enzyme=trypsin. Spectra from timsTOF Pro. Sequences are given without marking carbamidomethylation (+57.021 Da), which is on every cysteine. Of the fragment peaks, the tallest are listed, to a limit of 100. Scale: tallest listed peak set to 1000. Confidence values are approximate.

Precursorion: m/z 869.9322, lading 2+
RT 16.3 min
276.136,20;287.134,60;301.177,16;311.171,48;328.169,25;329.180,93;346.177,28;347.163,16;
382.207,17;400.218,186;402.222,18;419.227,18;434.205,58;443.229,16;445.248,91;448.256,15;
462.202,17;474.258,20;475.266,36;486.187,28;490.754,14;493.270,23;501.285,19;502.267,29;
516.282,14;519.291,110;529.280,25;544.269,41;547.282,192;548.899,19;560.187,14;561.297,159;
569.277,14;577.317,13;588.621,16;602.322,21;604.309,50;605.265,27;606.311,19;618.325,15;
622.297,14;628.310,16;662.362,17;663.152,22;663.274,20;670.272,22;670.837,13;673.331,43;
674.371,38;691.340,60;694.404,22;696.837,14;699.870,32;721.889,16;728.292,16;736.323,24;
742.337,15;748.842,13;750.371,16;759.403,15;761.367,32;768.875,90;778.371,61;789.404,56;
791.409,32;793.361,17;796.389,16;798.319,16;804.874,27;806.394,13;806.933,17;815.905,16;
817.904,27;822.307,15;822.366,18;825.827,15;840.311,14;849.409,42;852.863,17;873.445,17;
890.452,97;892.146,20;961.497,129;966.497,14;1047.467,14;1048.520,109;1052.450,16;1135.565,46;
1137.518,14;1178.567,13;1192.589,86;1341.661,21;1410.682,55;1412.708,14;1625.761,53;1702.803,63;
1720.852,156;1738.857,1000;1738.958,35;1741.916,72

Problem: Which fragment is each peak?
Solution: internal AFG = 276.136, internal SQA = 287.134, b3-H2O = 311.171, b3 = 329.180, b4-H2O = 382.207, b4 = 400.218, internal SQAF = 434.205, a5 = 519.291, b5-H2O = 529.280, y5-NH3 = 544.269, b5 = 547.282, y5 = 561.297, b6 = 604.309, b7-H2O = 673.331, y6 = 674.371, b7 = 691.340, y14-H2O++ = 696.837, a8 = 750.371, y15-NH3++ = 761.367, b8 = 778.371, y7 = 789.404, y16-NH3++ = 804.874, b9 = 849.409, y8-NH3 = 873.445, y8 = 890.452, y9 = 961.497, b11-H2O = 1047.467, y10 = 1048.520, y11 = 1135.565, b12 = 1178.567, y12 = 1192.589, y14 = 1410.682, y16 = 1625.761, precursor = 1738.857

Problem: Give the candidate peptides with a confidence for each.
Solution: LSQAFGSSATDISGELR
Reliability: confident, 99%

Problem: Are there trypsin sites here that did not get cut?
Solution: The peptide contains none.

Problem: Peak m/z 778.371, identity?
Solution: The ion b8 accounts for m/z 778.371: the first 8 residues (LSQAFGSS), charge 1+.